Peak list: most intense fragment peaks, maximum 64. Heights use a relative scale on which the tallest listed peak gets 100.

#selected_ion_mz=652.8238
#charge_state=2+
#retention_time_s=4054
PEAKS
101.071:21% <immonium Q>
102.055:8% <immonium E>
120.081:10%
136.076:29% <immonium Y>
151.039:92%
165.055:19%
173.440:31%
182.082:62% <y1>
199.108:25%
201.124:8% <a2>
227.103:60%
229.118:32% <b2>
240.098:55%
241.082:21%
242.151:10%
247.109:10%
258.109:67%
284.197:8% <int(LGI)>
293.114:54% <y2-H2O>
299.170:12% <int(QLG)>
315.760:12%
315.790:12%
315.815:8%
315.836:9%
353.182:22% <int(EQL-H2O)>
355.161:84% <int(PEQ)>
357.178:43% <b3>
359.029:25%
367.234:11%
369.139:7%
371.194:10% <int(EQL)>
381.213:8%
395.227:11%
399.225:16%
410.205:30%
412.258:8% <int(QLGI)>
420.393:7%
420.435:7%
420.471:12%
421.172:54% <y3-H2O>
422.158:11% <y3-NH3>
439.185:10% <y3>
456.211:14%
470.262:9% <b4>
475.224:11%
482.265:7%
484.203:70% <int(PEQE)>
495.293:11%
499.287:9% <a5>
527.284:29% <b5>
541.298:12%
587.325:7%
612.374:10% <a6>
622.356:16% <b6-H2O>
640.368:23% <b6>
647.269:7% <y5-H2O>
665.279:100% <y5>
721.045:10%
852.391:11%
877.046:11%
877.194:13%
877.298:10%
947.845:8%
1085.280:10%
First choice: VEQLGIPEQEY
Probability correct: 0.99
Competing matches: none
PTMs: none; Molecular formula: C58H89N13O21; Theoretical neutral mass: 1303.6296 Da; Matched intensity: 52%; Cleavages seen: 7 of 10; From protein: Proliferating cell nuclear antigen (PCNA, P12004); Protein's organism: Homo sapiens; Observed mass: 1303.633 Da; Stretches of unproven order: V1-E2, P7-E8, Q9-E10

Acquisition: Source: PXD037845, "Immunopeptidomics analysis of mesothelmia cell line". The sample derives from Homo sapiens. Digestion protocol: none (no protease). Instrument used: Orbitrap Fusion.